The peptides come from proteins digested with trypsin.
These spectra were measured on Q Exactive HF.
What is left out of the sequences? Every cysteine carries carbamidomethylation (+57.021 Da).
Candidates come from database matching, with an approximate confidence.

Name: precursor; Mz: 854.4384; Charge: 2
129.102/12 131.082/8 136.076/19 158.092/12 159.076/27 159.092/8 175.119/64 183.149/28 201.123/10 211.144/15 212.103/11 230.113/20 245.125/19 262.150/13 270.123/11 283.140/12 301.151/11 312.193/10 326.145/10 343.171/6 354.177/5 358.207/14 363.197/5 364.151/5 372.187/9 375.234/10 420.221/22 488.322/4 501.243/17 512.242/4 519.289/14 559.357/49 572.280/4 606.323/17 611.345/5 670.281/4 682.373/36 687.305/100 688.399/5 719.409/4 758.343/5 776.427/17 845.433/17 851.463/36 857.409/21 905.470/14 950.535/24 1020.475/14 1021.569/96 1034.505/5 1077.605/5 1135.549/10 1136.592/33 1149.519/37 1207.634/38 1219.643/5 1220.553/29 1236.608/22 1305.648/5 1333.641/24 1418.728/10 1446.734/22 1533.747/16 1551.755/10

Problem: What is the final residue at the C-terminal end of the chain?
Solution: R, that is, arginine.

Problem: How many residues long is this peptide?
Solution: The peptide is 16 residues long.

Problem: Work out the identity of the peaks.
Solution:
y1 +R: 175.119
y2 +S: 262.150
y3 +L: 375.234
y4 +L: 488.322
y5 +A: 559.357
y6 +E: 688.399
y7 +Y: 851.463
y8 +V: 950.535
y9 +A: 1021.569
y10 +D: 1136.592
y11 +A: 1207.634
y12++ +R: 682.373
b2 +SA: 159.076
b3 +A: 230.113
b5 +DR: 501.243
b6 +A: 572.280
b7 +D: 687.305
b8 +A: 758.343
b9 +V: 857.409
b10 +Y: 1020.475
b11 +E: 1149.519
b12 +A: 1220.553
b13 +L: 1333.641
b14 +L: 1446.734
b15 +S: 1533.747
y1-NH3: 158.092
y2-NH3: 245.125
y3-NH3: 358.207
b3-H2O: 212.103
b7-NH3: 670.281
a2: 131.082
a13: 1305.648
a14: 1418.728
parent-H2O++: 845.433
int. LS: 201.123
int. ADR: 343.171
int. YEA: 364.151
imm(Y): 136.076

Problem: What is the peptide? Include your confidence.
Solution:
* SAADRADAVYEALLSR (0.99)

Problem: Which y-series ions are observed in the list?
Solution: y1, y2, y3, y4, y5, y6, y7, y8, y9, y10, y11 and y12.

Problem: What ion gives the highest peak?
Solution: m/z: 687.305 | Ion: b7 | Description: the first 7 residues (SAADRAD), charge 1+